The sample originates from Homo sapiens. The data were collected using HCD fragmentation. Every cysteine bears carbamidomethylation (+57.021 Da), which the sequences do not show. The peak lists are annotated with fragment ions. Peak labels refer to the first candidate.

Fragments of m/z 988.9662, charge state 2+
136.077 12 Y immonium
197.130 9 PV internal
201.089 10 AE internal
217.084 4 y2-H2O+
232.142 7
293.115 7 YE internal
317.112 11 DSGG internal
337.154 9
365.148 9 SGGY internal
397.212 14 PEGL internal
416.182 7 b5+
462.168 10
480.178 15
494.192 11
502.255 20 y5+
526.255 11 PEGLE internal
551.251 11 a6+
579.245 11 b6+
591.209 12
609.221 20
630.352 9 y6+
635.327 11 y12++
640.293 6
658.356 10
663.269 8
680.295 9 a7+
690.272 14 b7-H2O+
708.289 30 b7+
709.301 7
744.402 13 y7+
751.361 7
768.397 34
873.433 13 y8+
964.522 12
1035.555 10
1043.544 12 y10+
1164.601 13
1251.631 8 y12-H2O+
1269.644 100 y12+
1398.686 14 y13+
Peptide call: VDSGGYEPEGLENKPVAES [90%]
Monoisotopic mass: 1975.9011 Da
Precursor mass error: +8.5 ppm
Matched intensity: 66%
Bonds covered: 8 of 18
Organism: Homo sapiens
Measured neutral mass: 1975.918 Da